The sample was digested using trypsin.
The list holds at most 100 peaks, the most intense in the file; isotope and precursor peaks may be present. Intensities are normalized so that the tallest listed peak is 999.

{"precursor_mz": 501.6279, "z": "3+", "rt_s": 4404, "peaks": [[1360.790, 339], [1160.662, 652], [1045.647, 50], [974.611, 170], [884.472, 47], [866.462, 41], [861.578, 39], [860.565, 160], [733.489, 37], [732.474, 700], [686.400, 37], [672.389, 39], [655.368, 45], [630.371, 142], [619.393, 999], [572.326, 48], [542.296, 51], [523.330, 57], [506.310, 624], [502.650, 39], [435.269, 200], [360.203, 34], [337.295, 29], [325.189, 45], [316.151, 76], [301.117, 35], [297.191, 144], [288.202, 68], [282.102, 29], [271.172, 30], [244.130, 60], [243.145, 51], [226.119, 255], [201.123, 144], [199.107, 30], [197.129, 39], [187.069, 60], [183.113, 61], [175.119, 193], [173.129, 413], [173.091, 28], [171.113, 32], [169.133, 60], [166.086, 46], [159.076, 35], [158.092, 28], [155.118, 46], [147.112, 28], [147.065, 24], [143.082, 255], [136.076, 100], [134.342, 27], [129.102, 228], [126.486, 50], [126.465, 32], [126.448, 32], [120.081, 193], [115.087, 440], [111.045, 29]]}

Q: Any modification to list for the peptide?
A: No, nothing to report.

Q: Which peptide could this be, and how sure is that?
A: AATVDANKLLAFLR (prob. 0.99)

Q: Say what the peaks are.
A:
| m/z | ion |
|---|---|
| 175.119 | y1 |
| 288.202 | y2 |
| 435.269 | y3 |
| 506.310 | y4 |
| 619.393 | y5 |
| 732.474 | y6 |
| 860.565 | y7 |
| 974.611 | y8 |
| 1045.647 | y9 |
| 523.330 | y9²⁺ |
| 1160.662 | y10 |
| 630.371 | y11²⁺ |
| 1360.790 | y12 |
| 143.082 | b2 |
| 244.130 | b3 |
| 884.472 | b9 |
| 158.092 | y1-NH3 |
| 271.172 | y2-NH3 |
| 572.326 | y10-NH3²⁺ |
| 672.389 | y12-NH3²⁺ |
| 226.119 | b3-H2O |
| 325.189 | b4-H2O |
| 866.462 | b9-H2O |
| 115.087 | a2 |
| 159.076 | int DA-CO |
| 173.091 | int AT |
| 173.129 | int TV-CO |
| 183.113 | int TV-H2O |
| 187.069 | int DA |
| 201.123 | int TV |
| 243.145 | int NK |
| 316.151 | int TVD |
| 120.081 | immonium F |

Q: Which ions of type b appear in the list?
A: b2, b3 and b9.